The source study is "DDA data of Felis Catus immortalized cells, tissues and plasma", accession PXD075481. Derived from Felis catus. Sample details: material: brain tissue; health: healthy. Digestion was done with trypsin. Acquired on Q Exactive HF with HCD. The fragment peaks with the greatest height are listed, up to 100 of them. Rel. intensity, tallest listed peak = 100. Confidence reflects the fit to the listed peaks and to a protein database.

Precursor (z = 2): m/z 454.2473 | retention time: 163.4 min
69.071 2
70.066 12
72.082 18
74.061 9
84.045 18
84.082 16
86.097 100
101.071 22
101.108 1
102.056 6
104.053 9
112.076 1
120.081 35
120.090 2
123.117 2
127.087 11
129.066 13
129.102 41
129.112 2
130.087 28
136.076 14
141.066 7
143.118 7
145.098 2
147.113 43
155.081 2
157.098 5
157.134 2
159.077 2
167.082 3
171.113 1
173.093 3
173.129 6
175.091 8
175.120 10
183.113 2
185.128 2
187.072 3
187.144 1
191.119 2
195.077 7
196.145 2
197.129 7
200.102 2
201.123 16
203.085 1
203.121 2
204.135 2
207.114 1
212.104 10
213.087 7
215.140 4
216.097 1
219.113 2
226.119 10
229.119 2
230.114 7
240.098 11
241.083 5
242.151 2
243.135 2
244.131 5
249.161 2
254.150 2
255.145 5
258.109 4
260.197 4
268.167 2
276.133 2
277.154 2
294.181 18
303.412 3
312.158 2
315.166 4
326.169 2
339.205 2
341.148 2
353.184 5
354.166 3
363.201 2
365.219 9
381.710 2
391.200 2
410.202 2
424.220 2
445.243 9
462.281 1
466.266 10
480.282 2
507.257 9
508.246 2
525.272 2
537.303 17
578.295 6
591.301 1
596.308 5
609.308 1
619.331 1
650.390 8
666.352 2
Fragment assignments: 74.061 imm T; 84.045 imm E-H2O; 84.082 imm K-NH3; 86.097 imm L/I; 101.071 a1; 101.108 imm K; 102.056 imm E; 120.081 imm F; 129.102 y1-H2O; 130.087 y1-NH3; 145.098 int. AT-CO; 147.113 y1; 155.081 int. AT-H2O; 157.134 int. IA-CO; 173.093 int. AT; 185.128 int. IA; 191.119 int. AF-CO; 215.140 int. EI-CO; 219.113 int. AF; 226.119 int. ATA-H2O; 230.114 a2; 240.098 b2-H2O; 241.083 b2-NH3; 243.135 int. EI; 244.131 int. ATA; 258.109 b2; 277.154 y2-NH3; 294.181 y2; 353.184 b3-H2O; 354.166 b3-NH3; 365.219 y3; 381.710 y7-NH3²⁺; 391.200 int. ATAF; 424.220 b4-H2O; 445.243 precursor-H2O²⁺; 466.266 y4; 525.272 b5-H2O; 537.303 y5; 596.308 b6-H2O; 650.390 y6
Ranked matches: {"QEIATAFK": 0.99}
Modifications: none
Chemical formula: C41H66N10O13
Share of listed intensity explained: 64%
Bonds covered: 6 of 7
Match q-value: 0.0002
From protein: Annexin (ANXA5, A0ABI7XV86)
Species: Felis catus
Observed mass: 906.480 Da